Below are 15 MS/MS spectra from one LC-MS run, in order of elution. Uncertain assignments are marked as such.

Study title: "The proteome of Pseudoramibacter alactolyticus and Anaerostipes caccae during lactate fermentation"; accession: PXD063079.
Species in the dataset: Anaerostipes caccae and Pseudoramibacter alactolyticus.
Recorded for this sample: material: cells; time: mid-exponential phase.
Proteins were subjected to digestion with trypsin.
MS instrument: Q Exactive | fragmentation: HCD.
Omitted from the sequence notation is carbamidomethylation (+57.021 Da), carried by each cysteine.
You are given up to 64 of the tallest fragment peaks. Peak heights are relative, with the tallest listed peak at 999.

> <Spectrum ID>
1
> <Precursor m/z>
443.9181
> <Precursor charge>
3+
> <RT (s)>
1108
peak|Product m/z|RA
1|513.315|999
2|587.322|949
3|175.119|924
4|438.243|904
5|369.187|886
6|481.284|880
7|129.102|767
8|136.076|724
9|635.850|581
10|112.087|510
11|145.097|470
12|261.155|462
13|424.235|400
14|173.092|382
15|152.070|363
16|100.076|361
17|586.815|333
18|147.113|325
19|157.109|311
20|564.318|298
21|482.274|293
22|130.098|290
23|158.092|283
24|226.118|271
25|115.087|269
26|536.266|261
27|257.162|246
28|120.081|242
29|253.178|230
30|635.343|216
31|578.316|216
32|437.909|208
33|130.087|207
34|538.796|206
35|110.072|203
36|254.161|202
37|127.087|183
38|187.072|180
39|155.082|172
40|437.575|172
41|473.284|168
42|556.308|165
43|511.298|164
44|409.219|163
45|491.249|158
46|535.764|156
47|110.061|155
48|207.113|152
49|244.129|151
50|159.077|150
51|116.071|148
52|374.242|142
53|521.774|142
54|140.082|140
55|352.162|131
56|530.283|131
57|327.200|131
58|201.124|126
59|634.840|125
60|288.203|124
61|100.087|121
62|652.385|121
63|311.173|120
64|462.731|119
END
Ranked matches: no confident match
Neutral mass: 1328.732 Da

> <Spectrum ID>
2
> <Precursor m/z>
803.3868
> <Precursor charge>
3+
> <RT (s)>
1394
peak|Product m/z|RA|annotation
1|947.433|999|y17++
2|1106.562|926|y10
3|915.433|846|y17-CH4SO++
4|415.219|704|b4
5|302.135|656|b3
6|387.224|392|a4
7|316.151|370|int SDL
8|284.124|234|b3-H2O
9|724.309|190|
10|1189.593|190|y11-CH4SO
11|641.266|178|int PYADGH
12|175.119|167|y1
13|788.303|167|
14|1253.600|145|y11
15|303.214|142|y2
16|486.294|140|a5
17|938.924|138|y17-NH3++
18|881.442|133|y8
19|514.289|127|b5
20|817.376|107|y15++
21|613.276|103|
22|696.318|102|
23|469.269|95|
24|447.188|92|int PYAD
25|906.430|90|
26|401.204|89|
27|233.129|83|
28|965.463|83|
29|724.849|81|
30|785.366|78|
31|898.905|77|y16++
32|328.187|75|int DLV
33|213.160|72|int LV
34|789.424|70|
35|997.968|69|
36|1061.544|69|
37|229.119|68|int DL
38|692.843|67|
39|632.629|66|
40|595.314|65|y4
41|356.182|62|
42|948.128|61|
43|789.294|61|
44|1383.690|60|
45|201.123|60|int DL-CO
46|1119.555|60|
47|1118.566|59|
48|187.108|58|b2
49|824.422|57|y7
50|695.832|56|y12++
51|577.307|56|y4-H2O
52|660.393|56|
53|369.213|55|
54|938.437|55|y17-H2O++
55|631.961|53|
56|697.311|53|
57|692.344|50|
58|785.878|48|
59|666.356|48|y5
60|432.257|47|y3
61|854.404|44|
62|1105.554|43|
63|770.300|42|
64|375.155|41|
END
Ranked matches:
1) VSDLVPYADGHM(ox)PQGSAAYEKR as its M+1 isotope (98%)
Matched intensity: 76%
Organism: Anaerostipes caccae
Neutral mass: 2407.139 Da (M+1 peak)
Residues whose order the peaks leave open: V1-S2, A8-G10, P13-Q14, S16-A17

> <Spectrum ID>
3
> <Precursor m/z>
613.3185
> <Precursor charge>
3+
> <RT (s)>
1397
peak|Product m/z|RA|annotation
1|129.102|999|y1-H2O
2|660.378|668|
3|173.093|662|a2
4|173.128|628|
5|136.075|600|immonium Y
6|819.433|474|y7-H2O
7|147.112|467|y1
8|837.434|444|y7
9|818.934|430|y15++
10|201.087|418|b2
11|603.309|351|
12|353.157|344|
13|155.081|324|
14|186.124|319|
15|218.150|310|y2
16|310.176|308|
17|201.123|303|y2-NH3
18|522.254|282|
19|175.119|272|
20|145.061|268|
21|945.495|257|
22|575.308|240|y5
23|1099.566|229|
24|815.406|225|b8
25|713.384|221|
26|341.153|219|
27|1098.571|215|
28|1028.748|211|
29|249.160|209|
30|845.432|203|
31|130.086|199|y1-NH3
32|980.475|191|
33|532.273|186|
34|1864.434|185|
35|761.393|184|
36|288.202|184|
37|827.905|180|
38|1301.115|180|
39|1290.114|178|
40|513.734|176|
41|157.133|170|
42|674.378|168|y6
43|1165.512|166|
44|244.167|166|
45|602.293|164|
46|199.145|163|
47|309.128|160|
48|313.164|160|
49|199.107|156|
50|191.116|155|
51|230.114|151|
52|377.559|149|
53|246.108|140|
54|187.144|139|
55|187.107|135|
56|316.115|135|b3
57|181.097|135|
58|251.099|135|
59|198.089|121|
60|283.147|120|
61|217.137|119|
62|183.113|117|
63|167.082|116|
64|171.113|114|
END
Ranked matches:
1) AEDGKQSVGKYVEEVAK as its M+1 isotope (99%)
Matched intensity: 37%
Organism: Anaerostipes caccae
Neutral mass: 1836.934 Da (M+1 peak)
Residues whose order the peaks leave open: A1-E2, G4-V8, G9-K10, E13-V15

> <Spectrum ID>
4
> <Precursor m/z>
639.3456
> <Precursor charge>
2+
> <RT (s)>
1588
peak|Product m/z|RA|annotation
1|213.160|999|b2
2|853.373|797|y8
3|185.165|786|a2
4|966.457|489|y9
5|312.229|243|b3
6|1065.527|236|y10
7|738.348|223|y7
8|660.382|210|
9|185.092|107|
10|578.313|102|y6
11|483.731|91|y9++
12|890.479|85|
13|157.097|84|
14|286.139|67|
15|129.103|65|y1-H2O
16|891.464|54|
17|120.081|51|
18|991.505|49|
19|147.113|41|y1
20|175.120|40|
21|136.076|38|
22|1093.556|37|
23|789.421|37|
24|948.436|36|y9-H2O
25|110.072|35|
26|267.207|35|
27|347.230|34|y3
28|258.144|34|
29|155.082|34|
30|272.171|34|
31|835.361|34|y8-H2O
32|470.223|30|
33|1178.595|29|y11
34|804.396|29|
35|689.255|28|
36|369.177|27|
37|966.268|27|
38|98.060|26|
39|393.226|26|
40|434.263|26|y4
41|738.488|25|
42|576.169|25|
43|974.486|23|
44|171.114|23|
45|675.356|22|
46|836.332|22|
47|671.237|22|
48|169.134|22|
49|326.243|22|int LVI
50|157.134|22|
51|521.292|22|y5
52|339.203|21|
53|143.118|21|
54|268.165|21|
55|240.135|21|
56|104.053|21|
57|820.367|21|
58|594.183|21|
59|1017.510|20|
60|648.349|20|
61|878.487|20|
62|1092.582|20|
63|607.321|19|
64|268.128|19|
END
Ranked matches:
1) VLVIN(deam)CGSSSLK (99%)
Precursor mass error: +5.4 ppm
Matched intensity: 72%
Organism: Anaerostipes caccae
Neutral mass: 1276.677 Da
Residues whose order the peaks leave open: S10-L11

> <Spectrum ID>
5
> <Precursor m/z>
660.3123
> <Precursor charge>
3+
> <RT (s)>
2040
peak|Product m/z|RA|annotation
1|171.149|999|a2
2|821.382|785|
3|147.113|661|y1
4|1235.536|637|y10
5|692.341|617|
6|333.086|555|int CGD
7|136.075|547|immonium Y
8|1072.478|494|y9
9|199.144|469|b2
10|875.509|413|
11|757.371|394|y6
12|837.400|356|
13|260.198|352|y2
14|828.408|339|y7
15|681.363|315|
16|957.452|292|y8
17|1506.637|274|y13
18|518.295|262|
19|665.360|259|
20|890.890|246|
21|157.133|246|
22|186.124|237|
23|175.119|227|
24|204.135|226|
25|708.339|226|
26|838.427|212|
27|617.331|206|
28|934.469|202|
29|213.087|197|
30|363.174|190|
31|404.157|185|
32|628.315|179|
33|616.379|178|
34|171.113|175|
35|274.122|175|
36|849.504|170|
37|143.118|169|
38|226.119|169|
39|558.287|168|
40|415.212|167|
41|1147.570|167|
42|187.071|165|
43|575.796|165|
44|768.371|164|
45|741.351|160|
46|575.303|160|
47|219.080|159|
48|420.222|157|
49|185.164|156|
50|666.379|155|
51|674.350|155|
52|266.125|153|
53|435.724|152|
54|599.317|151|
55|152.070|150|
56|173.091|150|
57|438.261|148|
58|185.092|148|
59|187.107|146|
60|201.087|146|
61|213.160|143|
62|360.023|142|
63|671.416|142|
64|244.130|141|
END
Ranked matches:
1) VVLCGDVYDEACEHALK as its M+1 isotope (99%)
Matched intensity: 36%
Organism: Anaerostipes caccae
Neutral mass: 1977.915 Da (M+1 peak)
Residues whose order the peaks leave open: L3-C4, G5-V7, C12-A15

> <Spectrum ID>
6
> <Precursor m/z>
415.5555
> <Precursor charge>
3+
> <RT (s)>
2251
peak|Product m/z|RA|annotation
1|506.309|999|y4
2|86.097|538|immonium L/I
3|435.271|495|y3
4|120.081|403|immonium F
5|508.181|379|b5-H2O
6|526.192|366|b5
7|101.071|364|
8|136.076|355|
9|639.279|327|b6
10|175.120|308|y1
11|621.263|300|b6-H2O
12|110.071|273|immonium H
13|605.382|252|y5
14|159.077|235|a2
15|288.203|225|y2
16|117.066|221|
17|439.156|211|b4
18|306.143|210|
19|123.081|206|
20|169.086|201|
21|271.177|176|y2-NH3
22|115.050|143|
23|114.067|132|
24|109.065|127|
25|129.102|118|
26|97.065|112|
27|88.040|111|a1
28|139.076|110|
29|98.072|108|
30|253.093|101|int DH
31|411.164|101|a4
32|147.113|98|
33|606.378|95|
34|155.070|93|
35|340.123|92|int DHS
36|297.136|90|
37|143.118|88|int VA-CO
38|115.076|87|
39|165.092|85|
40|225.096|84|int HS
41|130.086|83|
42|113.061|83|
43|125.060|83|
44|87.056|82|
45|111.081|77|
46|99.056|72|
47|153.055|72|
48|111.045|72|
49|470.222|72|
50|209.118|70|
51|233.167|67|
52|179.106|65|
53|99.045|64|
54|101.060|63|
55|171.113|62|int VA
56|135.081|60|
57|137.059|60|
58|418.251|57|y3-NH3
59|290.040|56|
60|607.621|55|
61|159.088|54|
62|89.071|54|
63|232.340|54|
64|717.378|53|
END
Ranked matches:
1) DADHSIVAFIR as its M+1 isotope (99%)
Matched intensity: 58%
Organism: Anaerostipes caccae
Neutral mass: 1243.645 Da (M+1 peak)
Residues whose order the peaks leave open: D1-H4

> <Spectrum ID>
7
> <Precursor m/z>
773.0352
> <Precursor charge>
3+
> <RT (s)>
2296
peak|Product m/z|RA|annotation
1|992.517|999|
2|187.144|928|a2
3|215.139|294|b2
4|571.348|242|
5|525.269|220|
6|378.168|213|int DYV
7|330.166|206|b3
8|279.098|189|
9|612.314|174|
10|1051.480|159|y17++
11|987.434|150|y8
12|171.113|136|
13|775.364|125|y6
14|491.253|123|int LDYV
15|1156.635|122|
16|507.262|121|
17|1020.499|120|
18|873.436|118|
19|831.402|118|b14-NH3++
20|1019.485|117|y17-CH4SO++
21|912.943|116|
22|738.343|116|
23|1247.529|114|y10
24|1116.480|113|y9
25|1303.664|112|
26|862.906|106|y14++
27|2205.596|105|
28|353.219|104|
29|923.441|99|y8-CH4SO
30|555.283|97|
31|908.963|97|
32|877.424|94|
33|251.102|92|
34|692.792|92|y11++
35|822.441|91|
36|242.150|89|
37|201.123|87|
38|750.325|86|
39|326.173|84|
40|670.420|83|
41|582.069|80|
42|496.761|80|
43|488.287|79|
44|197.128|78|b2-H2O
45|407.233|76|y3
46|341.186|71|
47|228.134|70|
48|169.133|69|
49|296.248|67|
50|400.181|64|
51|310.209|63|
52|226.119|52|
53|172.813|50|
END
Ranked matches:
1) TLDYVIINHMEPDHCAM(ox)LK as its M+1 isotope (98%)
Matched intensity: 40%
Organism: Anaerostipes caccae
Neutral mass: 2316.084 Da (M+1 peak)
Residues whose order the peaks leave open: T1-L2, Y4-V5, I6-N8, P12-D13, H14-A16, M17-K19

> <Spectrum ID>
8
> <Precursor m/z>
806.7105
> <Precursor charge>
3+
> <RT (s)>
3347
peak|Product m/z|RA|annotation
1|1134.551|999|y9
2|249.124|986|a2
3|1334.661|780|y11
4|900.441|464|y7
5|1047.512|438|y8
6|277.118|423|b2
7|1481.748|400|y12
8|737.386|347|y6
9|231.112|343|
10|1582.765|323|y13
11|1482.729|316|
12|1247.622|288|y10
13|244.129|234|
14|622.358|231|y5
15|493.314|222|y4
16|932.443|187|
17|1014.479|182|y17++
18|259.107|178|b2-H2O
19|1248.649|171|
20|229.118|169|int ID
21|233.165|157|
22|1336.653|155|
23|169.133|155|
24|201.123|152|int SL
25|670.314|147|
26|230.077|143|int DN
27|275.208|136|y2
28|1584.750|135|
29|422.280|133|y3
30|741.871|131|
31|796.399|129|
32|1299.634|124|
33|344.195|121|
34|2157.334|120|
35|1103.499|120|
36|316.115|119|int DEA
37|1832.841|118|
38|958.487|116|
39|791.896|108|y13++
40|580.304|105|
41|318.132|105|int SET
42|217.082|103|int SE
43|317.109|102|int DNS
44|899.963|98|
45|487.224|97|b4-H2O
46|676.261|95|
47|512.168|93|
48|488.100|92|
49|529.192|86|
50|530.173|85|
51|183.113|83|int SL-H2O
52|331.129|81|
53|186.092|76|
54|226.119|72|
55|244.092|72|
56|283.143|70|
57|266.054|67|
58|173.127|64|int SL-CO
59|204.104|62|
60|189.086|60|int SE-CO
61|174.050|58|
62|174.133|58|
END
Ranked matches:
1) EFIDNSETFSLSFYDEAFKK as its M+1 isotope (90%)
2) EFIDN(deam)SETFSLSFYDEAFKK (5%)
Deamidation and a 13C precursor both add about 1 Da.
Matched intensity: 65%
Organism: Anaerostipes caccae
Neutral mass: 2417.110 Da (M+1 peak)
Residues whose order the peaks leave open: E1-F2, D4-E7

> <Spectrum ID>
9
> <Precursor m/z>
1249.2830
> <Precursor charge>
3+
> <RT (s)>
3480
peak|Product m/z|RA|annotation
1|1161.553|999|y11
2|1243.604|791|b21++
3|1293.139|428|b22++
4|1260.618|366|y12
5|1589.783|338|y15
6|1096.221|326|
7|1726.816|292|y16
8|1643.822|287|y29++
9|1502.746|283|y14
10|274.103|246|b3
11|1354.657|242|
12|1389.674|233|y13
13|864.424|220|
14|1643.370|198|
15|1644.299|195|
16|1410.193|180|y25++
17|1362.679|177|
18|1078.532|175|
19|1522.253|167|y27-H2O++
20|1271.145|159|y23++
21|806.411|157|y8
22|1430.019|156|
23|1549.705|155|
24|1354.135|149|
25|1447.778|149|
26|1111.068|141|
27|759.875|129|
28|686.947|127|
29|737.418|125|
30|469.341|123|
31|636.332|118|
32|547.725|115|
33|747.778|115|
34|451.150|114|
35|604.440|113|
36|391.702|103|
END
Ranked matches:
1) SGEWPKEIYDKAIEMQ(deam)LHSLEVPEEYGGPGLSR (60%)
Neutral mass: 3744.827 Da

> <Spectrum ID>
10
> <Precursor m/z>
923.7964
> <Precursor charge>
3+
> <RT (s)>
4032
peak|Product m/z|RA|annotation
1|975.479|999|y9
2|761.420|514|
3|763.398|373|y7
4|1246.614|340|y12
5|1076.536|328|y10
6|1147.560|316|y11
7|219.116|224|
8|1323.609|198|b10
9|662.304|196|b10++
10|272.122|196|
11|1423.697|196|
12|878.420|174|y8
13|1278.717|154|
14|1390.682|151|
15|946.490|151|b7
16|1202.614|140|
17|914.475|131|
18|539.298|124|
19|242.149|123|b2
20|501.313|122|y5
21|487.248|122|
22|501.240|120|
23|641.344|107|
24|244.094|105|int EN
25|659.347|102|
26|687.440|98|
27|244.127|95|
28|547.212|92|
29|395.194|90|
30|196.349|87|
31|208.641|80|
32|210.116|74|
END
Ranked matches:
1) IQKENWFDFDVVVATPDMMGIVGR as its M+2 isotope (90%)
Matched intensity: 54%
Organism: Anaerostipes caccae
Neutral mass: 2768.367 Da (M+2 peak)
Residues whose order the peaks leave open: I1-Q2, K3-F7, D8-D10, G20-R24

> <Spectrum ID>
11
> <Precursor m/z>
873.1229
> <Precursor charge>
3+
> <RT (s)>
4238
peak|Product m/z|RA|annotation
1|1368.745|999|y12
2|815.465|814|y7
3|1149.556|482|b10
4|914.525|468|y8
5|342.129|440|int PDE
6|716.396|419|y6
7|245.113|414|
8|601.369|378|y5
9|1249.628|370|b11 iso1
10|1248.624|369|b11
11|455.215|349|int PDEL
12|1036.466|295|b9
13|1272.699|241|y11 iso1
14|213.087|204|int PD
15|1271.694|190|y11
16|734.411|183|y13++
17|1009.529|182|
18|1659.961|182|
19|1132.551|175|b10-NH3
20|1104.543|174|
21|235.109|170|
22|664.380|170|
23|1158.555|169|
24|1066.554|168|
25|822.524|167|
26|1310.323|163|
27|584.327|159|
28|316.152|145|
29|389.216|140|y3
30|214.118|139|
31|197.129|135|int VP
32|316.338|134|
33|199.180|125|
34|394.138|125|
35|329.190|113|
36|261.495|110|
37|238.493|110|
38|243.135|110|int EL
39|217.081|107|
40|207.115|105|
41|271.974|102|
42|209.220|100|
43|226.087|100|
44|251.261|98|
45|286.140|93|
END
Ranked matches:
1) AKEYMDQGLLVPDELVVDLVVDR as its M+1 isotope (90%)
Matched intensity: 64%
Organism: Anaerostipes caccae
Neutral mass: 2616.347 Da (M+1 peak)
Residues whose order the peaks leave open: A1-L9, D13-L15, L19-V20, V21-R23

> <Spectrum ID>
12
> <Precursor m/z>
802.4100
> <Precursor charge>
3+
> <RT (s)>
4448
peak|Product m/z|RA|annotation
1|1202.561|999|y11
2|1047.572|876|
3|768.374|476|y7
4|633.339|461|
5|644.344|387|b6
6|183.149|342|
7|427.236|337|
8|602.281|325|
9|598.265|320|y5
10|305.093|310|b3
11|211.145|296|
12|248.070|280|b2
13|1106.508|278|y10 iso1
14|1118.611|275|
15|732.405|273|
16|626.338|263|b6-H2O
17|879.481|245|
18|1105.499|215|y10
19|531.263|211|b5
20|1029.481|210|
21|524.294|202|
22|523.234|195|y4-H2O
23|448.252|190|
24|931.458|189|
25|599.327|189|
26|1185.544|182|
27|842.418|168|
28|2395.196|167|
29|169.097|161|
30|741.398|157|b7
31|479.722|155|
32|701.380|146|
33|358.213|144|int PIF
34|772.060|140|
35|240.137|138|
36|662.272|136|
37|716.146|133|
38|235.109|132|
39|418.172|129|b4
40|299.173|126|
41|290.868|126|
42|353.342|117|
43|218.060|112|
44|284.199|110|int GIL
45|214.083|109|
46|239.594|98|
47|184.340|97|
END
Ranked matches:
1) SCGILLPIFSLPSSYGIGCFSK as its M+2 isotope (90%)
Matched intensity: 39%
Organism: Anaerostipes caccae
Neutral mass: 2404.208 Da (M+2 peak)
Residues whose order the peaks leave open: S1-C2, I8-L11, S13-Y15, G16-I17, G18-K22

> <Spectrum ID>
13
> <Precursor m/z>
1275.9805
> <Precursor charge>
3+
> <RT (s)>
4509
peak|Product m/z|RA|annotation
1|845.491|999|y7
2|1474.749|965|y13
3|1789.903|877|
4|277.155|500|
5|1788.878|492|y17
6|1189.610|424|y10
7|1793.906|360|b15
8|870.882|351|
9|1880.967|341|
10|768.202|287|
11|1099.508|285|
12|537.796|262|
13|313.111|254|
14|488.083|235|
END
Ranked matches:
1) FYRNEEATEQEVAIIEIGGTVGDIESQPFLEALR as its M+2 isotope (55%)
Neutral mass: 3824.920 Da (M+2 peak)

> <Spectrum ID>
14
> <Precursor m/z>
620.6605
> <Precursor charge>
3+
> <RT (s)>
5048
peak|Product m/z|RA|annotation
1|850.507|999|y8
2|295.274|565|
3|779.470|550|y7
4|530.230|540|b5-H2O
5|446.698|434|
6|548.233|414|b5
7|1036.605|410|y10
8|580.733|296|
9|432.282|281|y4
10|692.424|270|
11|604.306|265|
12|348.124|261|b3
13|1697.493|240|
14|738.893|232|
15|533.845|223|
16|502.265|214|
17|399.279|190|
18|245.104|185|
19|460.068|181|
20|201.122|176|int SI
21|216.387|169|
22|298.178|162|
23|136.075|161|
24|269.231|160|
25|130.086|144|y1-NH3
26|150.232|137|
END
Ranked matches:
1) M(ox)AESIFQSVASIFTALK as its M+1 isotope (90%)
Matched intensity: 48%
Organism: Anaerostipes caccae
Neutral mass: 1858.960 Da (M+1 peak)
Residues whose order the peaks leave open: M1-E3, S4-I5, F6-Q7, S8-V9, S11-F13, T14-K17

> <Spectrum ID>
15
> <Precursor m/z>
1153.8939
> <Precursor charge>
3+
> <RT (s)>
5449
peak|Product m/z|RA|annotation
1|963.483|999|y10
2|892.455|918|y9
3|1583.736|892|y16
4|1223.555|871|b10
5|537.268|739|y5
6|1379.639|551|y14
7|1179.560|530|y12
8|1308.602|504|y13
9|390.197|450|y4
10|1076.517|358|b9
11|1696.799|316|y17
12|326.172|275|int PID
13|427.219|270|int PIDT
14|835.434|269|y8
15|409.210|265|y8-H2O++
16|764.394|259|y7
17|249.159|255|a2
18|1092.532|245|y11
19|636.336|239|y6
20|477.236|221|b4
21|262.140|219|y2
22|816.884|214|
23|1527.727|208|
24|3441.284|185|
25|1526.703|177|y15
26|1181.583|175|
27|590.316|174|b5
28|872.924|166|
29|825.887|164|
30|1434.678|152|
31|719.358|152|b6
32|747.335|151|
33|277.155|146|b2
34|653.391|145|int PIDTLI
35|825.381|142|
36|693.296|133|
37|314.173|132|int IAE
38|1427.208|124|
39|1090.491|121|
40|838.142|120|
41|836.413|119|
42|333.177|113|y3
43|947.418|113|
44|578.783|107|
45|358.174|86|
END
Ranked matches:
1) YIAELEEDIM(ox)PIDTLIGFAESEAGAQVFGADK as its M+1 isotope (98%)
Matched intensity: 81%
Organism: Anaerostipes caccae
Neutral mass: 3458.660 Da (M+1 peak)
Residues whose order the peaks leave open: Y1-I2, A3-E4, E7-I9, P11-L15, D31-K32